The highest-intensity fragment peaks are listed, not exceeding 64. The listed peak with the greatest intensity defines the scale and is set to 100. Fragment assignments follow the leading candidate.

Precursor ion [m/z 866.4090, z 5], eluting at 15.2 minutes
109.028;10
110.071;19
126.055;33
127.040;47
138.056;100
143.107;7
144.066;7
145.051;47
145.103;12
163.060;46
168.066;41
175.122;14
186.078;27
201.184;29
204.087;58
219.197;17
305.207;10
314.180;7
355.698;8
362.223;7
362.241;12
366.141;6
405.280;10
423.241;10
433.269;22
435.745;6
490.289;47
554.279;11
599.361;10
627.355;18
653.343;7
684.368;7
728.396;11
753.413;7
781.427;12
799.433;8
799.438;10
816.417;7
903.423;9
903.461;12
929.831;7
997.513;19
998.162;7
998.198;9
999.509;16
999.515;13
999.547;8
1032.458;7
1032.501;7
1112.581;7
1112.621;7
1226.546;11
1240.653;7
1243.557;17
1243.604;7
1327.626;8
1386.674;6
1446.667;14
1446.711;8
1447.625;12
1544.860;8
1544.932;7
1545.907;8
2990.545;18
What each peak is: y1 (175.122), y3 (423.241), y4 (554.279), y5 (653.343), y6 (816.417), y7 (903.423), y8 (1032.501), y10 (1243.557), b1 (362.241), b2 (433.269), b3 (490.289), b4 (627.355), b4^2+ (314.180), b5 (728.396), b6 (799.438), b7^2+ (435.745), b8 (999.515), b9 (1112.581), y10-NH3 (1226.546), b5-H2O^2+ (355.698), b6-H2O (781.427), a2 (405.280), a4 (599.361), ox HexNAc fragment (138.056), ox HexNAc fragment (144.066), ox HexNAc-2H2O (168.066), ox HexNAc-H2O (186.078), ox HexNAc (204.087), ox HexHexNAc (366.141), Y0^3+ (929.831), Y1^3+ (997.513), Y1 (2990.545), imm H (110.071)
ID: (+304.21)-GAGHTAAELK(+304.21)PN(+1540.53)ESYVMFTR
ID confidence: strong
Formula: C167[13C]14H291N35[15N]2O81S; Monoisotopic mass: 4326.9920 Da; Precursor mass error: +3.8 ppm; Matched intensity: 57%

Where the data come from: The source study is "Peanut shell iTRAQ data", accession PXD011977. The sample was obtained from Arachis hypogaea. Recorded for this sample: run type: fraction series; material: shell; extract: high-pH reversed-phase peptide fraction; itraq channels: mixed treatment conditions. enzyme=trypsin. Instrument = TripleTOF 5600.